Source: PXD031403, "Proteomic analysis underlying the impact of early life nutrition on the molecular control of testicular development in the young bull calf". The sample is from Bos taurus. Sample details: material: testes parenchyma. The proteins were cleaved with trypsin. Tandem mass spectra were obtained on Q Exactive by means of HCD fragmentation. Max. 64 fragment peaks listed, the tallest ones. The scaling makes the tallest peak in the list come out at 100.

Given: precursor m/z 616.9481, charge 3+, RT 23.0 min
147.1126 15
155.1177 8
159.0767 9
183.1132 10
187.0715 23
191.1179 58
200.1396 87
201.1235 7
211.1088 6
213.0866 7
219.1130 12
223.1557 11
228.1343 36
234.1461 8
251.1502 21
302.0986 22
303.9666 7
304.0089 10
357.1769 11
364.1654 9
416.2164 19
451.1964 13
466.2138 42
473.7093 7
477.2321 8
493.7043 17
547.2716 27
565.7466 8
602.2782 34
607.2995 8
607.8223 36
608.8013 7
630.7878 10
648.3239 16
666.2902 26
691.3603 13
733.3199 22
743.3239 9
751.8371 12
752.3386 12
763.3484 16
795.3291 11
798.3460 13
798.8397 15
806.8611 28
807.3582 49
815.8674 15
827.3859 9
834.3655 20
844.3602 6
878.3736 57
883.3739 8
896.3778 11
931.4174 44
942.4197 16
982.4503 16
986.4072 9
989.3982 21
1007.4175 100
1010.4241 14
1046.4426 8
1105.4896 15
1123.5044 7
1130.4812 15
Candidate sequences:
1. AFQNQHLNTESQSGC[+57.0215]K: almost certain, 99%
Modifications: carbamidomethylation on C15
Chemical formula: C75H117N25O28S
Theoretical neutral mass: 1847.8221 Da
Precursor mass error: +0.2 ppm
Bond coverage: 11 of 15
Protein's organism: Bos taurus
Measured neutral mass: 1847.822 Da
Order not shown by the fragments: A1-F2, N4-Q5, S11-Q12, G14-C15
Peak identities: 147.1126 = y1 | 364.1654 = y3 | 451.1964 = y4 | 666.2902 = y6 | 795.3291 = y7 | 896.3778 = y8 | 1010.4241 = y9 | 1123.5044 = y10 | 630.7878 = y11++ | 751.8371 = y13++ | 815.8674 = y14++ | 219.1130 = b2 | 477.2321 = b8++ | 878.3736 = y8-H2O | 1105.4896 = y10-H2O | 743.3239 = y13-NH3++ | 806.8611 = y14-H2O++ | 807.3582 = y14-NH3++ | 763.3484 = b14-NH3++ | 191.1179 = a2 | 752.3386 = y13++ isotope
Likely also present: ADDPTMGEGPDK, charge 2, m/z 616.76; its peaks: 187.0715 = b2 | 302.0986 = b3 | 416.2164 = y4 | 602.2782 = y6 | 733.3199 = y7 | 834.3655 = y8 | 931.4174 = y9 | 1046.4426 = y10